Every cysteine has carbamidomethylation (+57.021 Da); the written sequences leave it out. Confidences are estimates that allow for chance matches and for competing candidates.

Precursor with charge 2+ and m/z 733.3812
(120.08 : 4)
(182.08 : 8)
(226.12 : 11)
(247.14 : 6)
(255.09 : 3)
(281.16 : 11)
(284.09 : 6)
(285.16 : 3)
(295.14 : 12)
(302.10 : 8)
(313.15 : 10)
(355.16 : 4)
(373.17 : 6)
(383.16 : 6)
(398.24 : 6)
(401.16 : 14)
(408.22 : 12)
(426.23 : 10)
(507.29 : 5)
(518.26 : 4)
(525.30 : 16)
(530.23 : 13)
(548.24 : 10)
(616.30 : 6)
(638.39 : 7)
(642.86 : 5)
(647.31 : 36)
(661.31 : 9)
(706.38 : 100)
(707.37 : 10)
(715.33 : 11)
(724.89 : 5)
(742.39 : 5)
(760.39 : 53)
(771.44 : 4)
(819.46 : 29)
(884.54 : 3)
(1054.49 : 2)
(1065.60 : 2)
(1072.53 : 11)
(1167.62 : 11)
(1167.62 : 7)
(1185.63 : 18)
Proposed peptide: EGDVFVIPAGSIVY
Est. probability: 0.99
Mods: none
Formula: C69H104N14O21
Monoisotopic mass: 1464.7500 Da
Explained intensity: 69%
Backbone bonds with an ion: 8 of 13
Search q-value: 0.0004
Precursor neutral mass: 1464.748 Da
Peptide ends: one end was not made by the enzyme
Annotated peaks: 182.08 is y1 | 706.38 is y7 | 819.46 is y8 | 1065.60 is y10 | 302.10 is b3 | 401.16 is b4 | 548.24 is b5 | 647.31 is b6 | 760.39 is b7 | 1072.53 is b11 | 1185.63 is b12 | 284.09 is b3-H2O | 383.16 is b4-H2O | 530.23 is b5-H2O | 742.39 is b7-H2O | 1167.62 is b12-H2O | 373.17 is a4 | 426.23 is int(PAGSI) | 525.30 is int(PAGSIV)

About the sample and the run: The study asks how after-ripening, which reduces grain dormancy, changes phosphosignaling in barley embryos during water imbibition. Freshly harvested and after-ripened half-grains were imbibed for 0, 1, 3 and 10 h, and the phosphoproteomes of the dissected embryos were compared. Conditions of this sample: organism: Hordeum vulgare; strain: Golden Promise; material: embryo; extract: phosphopeptide enrichment (HAMMOC, titania). Proteins were cut into peptides with trypsin. The data come from TripleTOF 5600.